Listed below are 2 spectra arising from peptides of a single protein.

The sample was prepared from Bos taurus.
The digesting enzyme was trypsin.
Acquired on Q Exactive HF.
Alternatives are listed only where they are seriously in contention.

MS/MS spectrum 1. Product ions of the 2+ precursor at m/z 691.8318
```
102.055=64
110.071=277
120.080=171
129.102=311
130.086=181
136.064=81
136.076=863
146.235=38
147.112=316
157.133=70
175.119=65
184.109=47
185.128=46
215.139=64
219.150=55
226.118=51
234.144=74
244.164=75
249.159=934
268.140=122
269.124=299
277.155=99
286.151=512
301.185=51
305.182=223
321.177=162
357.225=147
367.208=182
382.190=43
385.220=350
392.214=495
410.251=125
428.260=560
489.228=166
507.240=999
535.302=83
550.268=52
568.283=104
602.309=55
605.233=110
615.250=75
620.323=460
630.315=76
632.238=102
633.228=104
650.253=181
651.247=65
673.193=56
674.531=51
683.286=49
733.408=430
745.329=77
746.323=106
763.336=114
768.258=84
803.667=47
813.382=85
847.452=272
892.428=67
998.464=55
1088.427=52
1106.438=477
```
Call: ERVC(triox)NLIDSGTK (90%)
Matched peaks:
| m/z | ion |
|---|---|
| 147.112 | y1 |
| 305.182 | y3 |
| 392.214 | y4 |
| 507.240 | y5 |
| 620.323 | y6 |
| 733.408 | y7 |
| 367.208 | y7++ |
| 847.452 | y8 |
| 286.151 | b2 |
| 385.220 | b3 |
| 650.253 | b5 |
| 763.336 | b6 |
| 129.102 | y1-H2O |
| 130.086 | y1-NH3 |
| 489.228 | y5-H2O |
| 602.309 | y6-H2O |
| 268.140 | b2-H2O |
| 269.124 | b2-NH3 |
| 633.228 | b5-NH3 |
| 745.329 | b6-H2O |
| 102.055 | a1 |
| 357.225 | a3 |

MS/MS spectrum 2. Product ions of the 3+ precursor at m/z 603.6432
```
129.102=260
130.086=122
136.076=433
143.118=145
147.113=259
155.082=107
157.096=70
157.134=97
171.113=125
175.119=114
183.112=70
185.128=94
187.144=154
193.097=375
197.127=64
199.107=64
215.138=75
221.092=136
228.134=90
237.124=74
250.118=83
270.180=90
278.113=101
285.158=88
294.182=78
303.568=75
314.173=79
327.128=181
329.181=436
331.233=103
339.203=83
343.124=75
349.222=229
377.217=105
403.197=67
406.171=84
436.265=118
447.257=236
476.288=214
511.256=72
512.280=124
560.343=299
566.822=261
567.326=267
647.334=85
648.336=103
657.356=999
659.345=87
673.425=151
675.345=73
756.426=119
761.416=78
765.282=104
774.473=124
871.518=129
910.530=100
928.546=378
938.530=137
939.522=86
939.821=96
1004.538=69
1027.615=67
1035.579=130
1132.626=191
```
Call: GYENGNFVGPTIISNVK (99%)
Matched peaks:
| m/z | ion |
|---|---|
| 147.113 | y1 |
| 447.257 | y4 |
| 560.343 | y5 |
| 673.425 | y6 |
| 774.473 | y7 |
| 871.518 | y8 |
| 436.265 | y8++ |
| 928.546 | y9 |
| 1027.615 | y10 |
| 221.092 | b2 |
| 129.102 | y1-H2O |
| 130.086 | y1-NH3 |
| 910.530 | y9-H2O |
| 765.282 | b7-NH3 |
| 193.097 | a2 |
| 136.076 | Y immonium |

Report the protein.
Methylmalonate-semialdehyde/malonate-semialdehyde dehydrogenase [acylating], mitochondrial (ALDH6A1, Q07536).

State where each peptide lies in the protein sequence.
ERVCNLIDSGTK (367-378), GYENGNFVGPTIISNVK (394-410).

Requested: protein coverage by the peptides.
5% coverage, from 29 of 537 residues.